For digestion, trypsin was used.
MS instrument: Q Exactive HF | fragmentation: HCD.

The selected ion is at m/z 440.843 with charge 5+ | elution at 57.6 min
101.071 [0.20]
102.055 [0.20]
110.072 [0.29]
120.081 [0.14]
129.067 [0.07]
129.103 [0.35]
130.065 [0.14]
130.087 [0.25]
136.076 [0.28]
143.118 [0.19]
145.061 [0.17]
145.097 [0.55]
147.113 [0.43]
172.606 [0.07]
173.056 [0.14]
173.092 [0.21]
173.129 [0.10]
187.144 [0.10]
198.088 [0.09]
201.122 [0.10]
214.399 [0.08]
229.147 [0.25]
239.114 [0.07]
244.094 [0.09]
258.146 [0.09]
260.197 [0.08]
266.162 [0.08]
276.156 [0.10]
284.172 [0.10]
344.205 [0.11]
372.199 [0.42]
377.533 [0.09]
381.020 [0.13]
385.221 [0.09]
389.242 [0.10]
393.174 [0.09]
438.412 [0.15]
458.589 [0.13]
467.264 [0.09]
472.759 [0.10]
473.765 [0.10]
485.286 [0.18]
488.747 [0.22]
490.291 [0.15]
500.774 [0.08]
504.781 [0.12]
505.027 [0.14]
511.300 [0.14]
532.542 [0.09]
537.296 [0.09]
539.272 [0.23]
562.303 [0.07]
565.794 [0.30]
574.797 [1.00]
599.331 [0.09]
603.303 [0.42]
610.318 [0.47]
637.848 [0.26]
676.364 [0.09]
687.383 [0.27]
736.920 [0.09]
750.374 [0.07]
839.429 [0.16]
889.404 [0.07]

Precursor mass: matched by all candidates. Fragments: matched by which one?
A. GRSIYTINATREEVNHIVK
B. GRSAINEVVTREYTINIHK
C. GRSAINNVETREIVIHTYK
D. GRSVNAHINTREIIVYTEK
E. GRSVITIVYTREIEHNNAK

Candidate B: GRSAINEVVTREYTINIHK.

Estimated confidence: almost certain
Fragment annotation:
m/z 102.055: immonium E
m/z 110.072: immonium H
m/z 129.103: y1-H2O
m/z 130.087: y1-NH3
m/z 136.076: immonium Y
m/z 147.113: y1
m/z 266.162: y2-H2O
m/z 284.172: y2
m/z 344.205: a4
m/z 372.199: b4
m/z 458.589: y11^3
m/z 485.286: b5
m/z 511.300: y4
m/z 599.331: b6
m/z 637.848: y10^2
m/z 687.383: y11^2
m/z 736.920: y12^2